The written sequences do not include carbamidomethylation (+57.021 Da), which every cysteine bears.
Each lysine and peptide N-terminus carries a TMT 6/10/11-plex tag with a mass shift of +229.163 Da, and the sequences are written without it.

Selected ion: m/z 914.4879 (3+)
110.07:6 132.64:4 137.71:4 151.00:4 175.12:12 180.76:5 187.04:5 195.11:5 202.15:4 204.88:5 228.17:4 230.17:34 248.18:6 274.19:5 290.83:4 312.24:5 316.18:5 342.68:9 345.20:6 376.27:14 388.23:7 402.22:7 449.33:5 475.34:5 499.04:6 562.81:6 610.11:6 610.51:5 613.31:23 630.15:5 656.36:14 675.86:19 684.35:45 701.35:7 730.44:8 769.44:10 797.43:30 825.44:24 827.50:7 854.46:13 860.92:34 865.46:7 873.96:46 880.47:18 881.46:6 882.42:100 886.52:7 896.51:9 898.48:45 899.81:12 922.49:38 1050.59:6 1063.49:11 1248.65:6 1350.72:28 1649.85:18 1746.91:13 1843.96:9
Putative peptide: DGPNALTPPPTTPEWVKFCR
Estimated confidence: 0.99
Precursor mass error: +0.2 ppm
Cleavages seen: 11 of 19
Residues whose order the peaks leave open: P3-N4, P10-T12, P13-E14, W15-C19
Assignments: [(873.96, "y12++"), (898.48, "b7"), (684.35, "b5"), (922.49, "y13++"), (230.17, "whole tag"), (797.43, "b6"), (1350.72, "y8"), (825.44, "y11++"), (613.31, "b4"), (675.86, "y8++"), (880.47, "b7-H2O"), (1649.85, "y11"), (656.36, "a5"), (1746.91, "y12"), (175.12, "y1"), (769.44, "a6"), (1843.96, "y13"), (402.22, "b2"), (881.46, "b7-NH3"), (345.20, "b1"), (562.81, "y6++"), (195.11, "PP internal")]

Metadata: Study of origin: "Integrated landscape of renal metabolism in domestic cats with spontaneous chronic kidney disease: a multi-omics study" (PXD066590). The biological material was derived from Felis catus. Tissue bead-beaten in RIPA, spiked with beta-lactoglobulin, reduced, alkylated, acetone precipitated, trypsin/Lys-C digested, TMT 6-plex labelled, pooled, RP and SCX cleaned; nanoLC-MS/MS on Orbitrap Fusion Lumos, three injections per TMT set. Sample conditions: material: kidney cortex. Proteolysis: trypsin. The data come from Orbitrap Fusion Lumos.